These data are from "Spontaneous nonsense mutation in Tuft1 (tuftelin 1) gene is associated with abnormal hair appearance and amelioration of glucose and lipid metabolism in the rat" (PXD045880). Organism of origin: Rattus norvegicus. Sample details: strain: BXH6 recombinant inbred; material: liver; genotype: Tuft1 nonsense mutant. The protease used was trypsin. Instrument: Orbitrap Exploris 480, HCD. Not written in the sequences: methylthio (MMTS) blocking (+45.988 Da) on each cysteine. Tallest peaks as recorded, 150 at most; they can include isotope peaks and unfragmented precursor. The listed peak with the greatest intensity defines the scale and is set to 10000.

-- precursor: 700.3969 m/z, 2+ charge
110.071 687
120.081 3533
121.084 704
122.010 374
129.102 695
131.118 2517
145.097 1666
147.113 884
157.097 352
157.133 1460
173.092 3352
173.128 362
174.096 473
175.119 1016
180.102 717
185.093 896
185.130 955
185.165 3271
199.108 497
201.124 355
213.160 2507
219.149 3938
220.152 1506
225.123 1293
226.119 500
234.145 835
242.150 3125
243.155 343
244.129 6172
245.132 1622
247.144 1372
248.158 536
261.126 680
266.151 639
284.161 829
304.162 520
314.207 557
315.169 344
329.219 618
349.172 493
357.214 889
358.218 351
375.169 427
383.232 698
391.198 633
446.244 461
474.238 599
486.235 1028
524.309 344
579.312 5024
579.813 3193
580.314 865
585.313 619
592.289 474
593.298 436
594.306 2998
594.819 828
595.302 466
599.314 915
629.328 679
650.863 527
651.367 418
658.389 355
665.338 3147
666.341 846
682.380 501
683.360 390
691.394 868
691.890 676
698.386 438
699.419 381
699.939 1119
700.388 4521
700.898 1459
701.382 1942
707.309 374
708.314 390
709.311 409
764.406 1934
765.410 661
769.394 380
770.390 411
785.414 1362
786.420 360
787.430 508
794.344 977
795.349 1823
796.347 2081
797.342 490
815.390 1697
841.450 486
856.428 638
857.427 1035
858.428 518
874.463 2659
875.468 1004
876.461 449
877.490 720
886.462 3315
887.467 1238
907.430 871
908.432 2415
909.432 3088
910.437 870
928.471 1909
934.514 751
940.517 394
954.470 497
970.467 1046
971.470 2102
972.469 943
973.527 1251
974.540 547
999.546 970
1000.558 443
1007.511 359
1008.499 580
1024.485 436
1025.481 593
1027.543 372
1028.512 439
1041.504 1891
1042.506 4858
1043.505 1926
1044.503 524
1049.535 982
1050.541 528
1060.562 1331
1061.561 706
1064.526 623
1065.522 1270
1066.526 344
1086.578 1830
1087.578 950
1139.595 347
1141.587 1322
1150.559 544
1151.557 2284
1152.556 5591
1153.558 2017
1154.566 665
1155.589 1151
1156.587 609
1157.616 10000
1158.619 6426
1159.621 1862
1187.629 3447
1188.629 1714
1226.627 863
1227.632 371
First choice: VLTSLTSVLHDSK [very high, 99%]
Modifications: none; Chemical formula: C61H106N16O21; Calculated mass: 1398.7718 Da; Mass error: +5.3 ppm; Intensity explained: 18%; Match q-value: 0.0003; Observed mass: 1398.779 Da
Labelled peaks: 110.071 immonium H, 129.102 y1-18, 147.113 y1, 185.165 a2, 213.160 b2, 234.145 y2, 314.207 b3, 349.172 y3, 383.232 b4-18, 486.235 y4, 585.313 y11-18^2+, 599.314 y5, 650.863 y12^2+, 651.367 y12^2+ 13C, 691.394 p-18^2+, 691.890 p-18^2+ 13C, 698.386 y6, 700.388 p^2+, 785.414 y7, 786.420 y7 13C, 886.462 y8, 887.467 y8 13C, 999.546 y9, 1086.578 y10, 1087.578 y10 13C, 1187.629 y11, 1188.629 y11 13C
Probably co-isolated: TAAIANSMNYLTK, 2+, precursor 699.36. Ions: 173.092 b2, 244.129 b3, 357.214 b4, 524.309 y4, 629.328 b7, 769.394 y6, 856.428 y7, 970.467 y8, 1041.504 y9, 1150.559 b11